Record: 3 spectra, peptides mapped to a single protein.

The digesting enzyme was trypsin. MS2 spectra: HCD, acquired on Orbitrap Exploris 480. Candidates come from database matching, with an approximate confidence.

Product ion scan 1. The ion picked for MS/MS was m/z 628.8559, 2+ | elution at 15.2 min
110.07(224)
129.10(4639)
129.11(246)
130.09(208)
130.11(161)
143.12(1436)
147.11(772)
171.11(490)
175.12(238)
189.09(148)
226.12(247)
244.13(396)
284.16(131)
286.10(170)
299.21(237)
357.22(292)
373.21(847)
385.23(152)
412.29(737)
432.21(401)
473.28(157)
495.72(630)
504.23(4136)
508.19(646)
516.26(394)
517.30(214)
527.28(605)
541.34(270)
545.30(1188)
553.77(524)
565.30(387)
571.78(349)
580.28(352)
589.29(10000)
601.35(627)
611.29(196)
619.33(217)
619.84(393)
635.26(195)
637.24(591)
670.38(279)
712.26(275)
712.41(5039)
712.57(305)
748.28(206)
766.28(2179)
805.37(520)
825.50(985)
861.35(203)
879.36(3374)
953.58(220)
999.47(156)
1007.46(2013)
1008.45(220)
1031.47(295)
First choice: TSDKLPAAQGLR 0.99
Assigned peaks:
m/z 175.12: y1
m/z 473.28: y4
m/z 712.41: y7
m/z 825.50: y8
m/z 953.58: y9
m/z 189.09: b2
m/z 432.21: b4
m/z 545.30: b5
m/z 286.10: b3-H2O
m/z 527.28: b5-H2O
m/z 517.30: a5
m/z 619.84: precursor-H2O++
m/z 129.11: imm. R

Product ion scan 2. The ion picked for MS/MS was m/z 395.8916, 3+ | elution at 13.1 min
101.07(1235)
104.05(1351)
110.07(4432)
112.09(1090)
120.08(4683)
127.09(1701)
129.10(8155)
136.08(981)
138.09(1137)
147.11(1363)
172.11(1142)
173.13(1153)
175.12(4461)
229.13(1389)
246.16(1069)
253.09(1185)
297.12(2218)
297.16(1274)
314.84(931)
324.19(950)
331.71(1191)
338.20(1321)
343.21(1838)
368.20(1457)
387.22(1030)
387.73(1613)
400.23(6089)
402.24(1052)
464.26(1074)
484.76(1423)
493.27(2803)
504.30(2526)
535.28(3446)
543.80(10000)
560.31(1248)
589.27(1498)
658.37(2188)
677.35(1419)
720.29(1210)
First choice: VTRFPGQGPAR 0.99
Assigned peaks:
m/z 175.12: y1
m/z 246.16: y2
m/z 343.21: y3
m/z 172.11: y3++
m/z 400.23: y4
m/z 493.27: y9++
m/z 543.80: y10++
m/z 504.30: b4
m/z 658.37: b6
m/z 229.13: y2-NH3
m/z 484.76: y9-NH3++
m/z 535.28: y10-NH3++
m/z 173.13: a2
m/z 101.07: imm. Q
m/z 112.09: imm. R-NH3
m/z 120.08: imm. F

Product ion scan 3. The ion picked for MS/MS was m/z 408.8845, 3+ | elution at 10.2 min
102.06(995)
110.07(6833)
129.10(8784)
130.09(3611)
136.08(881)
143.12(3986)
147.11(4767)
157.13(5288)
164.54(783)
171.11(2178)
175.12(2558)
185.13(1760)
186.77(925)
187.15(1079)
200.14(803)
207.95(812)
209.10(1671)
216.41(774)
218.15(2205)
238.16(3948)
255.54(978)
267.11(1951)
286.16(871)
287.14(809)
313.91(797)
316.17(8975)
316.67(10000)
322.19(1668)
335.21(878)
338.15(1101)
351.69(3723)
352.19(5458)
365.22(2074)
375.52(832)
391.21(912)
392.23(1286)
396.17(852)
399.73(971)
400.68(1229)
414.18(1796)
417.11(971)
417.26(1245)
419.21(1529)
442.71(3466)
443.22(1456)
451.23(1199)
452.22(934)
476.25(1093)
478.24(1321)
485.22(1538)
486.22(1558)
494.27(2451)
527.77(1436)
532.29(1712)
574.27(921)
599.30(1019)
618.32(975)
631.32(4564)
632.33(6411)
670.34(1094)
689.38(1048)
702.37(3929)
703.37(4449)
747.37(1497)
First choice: AVVAHENVTER 0.99
Assigned peaks:
m/z 175.12: y1
m/z 618.32: y5
m/z 747.37: y6
m/z 442.71: y7++
m/z 478.24: y8++
m/z 527.77: y9++
m/z 171.11: b2
m/z 287.14: y2-NH3
m/z 143.12: a2
m/z 102.06: imm. E
m/z 110.07: imm. H
Probable second peptide in the scan: LAHEFAK, 2+, precursor 408.23. Ions: y1 147.11, b2 185.13, y2 218.15, b3 322.19, y3 365.22, b4 451.23, y4 494.27, y5 631.32

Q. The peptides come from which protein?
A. Sensory/regulatory protein RpfC (C3Y92_04155, A0A4P6HHJ7, Solidesulfovibrio carbinolicus).

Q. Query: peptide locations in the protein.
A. TSDKLPAAQGLR (2-13), VTRFPGQGPAR (300-310), AVVAHENVTER (311-321).

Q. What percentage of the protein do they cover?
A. That is 34 of 721 residues, so 5%.